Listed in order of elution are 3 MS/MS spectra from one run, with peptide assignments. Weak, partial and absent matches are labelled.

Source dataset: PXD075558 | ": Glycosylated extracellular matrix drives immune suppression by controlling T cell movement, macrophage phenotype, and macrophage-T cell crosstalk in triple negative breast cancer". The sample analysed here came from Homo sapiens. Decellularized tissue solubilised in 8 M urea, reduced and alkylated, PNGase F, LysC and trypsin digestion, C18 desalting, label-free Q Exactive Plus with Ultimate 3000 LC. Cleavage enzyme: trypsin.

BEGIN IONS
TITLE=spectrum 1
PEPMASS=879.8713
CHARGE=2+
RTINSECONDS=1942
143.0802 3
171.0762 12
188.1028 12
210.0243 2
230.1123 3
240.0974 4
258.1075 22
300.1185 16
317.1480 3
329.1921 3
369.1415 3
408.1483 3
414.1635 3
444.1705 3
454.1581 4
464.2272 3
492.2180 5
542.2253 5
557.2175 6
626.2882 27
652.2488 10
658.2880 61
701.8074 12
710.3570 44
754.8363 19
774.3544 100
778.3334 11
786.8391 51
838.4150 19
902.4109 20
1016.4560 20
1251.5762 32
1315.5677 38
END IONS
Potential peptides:
1) GEP[+15.9949]GSP[+15.9949]GENGAP[+15.9949]GQM[+15.9949]GPR - 70%
2) anything else - 30%
Precursor neutral mass: 1757.728 Da
Annotation:
329.1921 y3
774.3544 y7
902.4109 y9
1016.4560 y10
1315.5677 y13
658.2880 y13^2
701.8074 y14^2
786.8391 y16^2
300.1185 b3
444.1705 b5
557.2175 b6
710.3570 y7-CH4SO
838.4150 y9-CH4SO
1251.5762 y13-CH4SO
626.2882 y13-CH4SO^2
754.8363 y16-CH4SO^2
143.0802 int(P[+15.9949]G-CO)
171.0762 int(P[+15.9949]G)
240.0974 int(P[+15.9949]GS-H2O)
258.1075 int(P[+15.9949]GS)
414.1635 int(P[+15.9949]GEN)

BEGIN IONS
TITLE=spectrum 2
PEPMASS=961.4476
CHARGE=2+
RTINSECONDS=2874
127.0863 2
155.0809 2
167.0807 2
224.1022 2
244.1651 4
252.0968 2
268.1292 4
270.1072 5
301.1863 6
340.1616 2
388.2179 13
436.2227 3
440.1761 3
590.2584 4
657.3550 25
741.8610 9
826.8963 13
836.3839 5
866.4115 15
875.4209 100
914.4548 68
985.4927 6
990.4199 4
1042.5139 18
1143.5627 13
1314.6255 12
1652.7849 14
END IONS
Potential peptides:
1) DGPP[+15.9949]GPAGNTGAP[+15.9949]GSP[+15.9949]GVSGPK - 75%
2) anything else - 25%
Precursor neutral mass: 1920.881 Da
Annotation:
244.1651 y2
301.1863 y3
388.2179 y4
657.3550 y7
914.4548 y10
985.4927 y11
1042.5139 y12
1143.5627 y13
1314.6255 y15
741.8610 y17^2
1652.7849 y19
826.8963 y19^2
875.4209 y20^2
270.1072 b3
440.1761 b5
866.4115 y20-H2O^2
252.0968 b3-H2O
590.2584 b7-H2O
990.4199 b12-H2O
127.0863 int(GP-CO)
155.0809 int(GP)
268.1292 int(GPP[+15.9949])
340.1616 int(PAGN)

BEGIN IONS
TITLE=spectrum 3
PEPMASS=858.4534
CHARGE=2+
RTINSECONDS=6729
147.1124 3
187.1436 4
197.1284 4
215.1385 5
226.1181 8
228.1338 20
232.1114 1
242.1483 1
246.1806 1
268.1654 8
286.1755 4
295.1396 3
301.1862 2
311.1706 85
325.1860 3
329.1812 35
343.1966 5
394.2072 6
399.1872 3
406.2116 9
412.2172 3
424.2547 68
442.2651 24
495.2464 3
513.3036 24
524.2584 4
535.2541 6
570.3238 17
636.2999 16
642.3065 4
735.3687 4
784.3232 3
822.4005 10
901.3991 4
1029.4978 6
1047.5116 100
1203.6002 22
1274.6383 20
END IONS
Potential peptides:
1) [+43.0058]-AITIAGVPQSVTEC[+57.0215]VK - 90%
Cleavages seen: 13 of 15
Source protein: Poly(rC)-binding protein 1 (PCBP1, Q15365)
Precursor neutral mass: 1714.892 Da
Annotation:
147.1124 y1
246.1806 y2
406.2116 y3
535.2541 y4
636.2999 y5
735.3687 y6
822.4005 y7
1047.5116 y9
524.2584 y9^2
1203.6002 y11
1274.6383 y12
228.1338 b2
329.1812 b3
442.2651 b4
513.3036 b5
570.3238 b6
1029.4978 y9-H2O
311.1706 b3-H2O
424.2547 b4-H2O
301.1862 a3
187.1436 int(IT-CO)
197.1284 int(VP)
215.1385 int(IT)
226.1181 int(PQ)
242.1483 int(IAG)
268.1654 int(TIA-H2O)
286.1755 int(TIA)
325.1860 int(VPQ)
343.1966 int(TIAG)
412.2172 int(VPQS)
642.3065 int(PQSVTE)